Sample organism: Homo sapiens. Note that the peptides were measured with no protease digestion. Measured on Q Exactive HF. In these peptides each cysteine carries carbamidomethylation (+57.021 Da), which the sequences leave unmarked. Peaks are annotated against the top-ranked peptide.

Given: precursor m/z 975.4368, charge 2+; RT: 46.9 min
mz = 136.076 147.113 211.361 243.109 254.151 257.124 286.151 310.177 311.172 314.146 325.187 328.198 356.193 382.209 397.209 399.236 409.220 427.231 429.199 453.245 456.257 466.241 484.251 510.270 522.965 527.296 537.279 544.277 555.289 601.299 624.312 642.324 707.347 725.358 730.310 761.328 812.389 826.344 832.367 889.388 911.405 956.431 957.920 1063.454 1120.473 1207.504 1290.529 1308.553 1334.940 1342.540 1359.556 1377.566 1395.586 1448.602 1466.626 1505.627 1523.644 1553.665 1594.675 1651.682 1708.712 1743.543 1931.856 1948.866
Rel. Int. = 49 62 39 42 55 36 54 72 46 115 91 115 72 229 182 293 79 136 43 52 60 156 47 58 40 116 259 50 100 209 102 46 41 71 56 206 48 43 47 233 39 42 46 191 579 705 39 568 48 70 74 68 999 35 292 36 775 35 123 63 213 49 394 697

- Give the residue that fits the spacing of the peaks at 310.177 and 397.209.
  For a gap of 87.032, the match is serine (S), with residue mass 87.032.

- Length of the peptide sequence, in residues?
  22 residues in total.

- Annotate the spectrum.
  147.113 [y1 +K]; 310.177 [y2 +Y]; 397.209 [y3 +S]; 544.277 [y4 +F]; 601.299 [y5 +G]; 761.328 [y6 +C]; 832.367 [y7 +A]; 889.388 [y8 +G]; 1063.454 [y10 +SS]; 1120.473 [y11 +G]; 1207.504 [y12 +S]; 1308.553 [y13 +T]; 1395.586 [y14 +S]; 1466.626 [y15 +A]; 1523.644 [y16 +G]; 1594.675 [y17 +A]; 1708.712 [y19 +GG]; 911.405 [y20²⁺ +L]; 356.193 [b5]; 427.231 [b6 +A]; 484.251 [b7 +G]; 555.289 [b8 +A]; 642.324 [b9 +S]; 1553.665 [b19]; 1377.566 [y14-H2O]; 1448.602 [y15-H2O]; 1505.627 [y16-H2O]; 409.220 [b6-H2O]; 466.241 [b7-H2O]; 537.279 [b8-H2O]; 624.312 [b9-H2O]; 725.358 [b10-H2O]; 812.389 [b11-H2O]; 328.198 [a5]; 399.236 [a6]; 456.257 [a7]; 527.296 [a8]; 243.109 [int(GGAG)]; 257.124 [int(GAGA)]; 136.076 [imm Y]

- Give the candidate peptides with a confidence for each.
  {"AGLGGAGASTSGSSGACGFSYK": 0.99}

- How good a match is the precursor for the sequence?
  With a calculated m/z of 975.4365, the error comes to +0.3 ppm.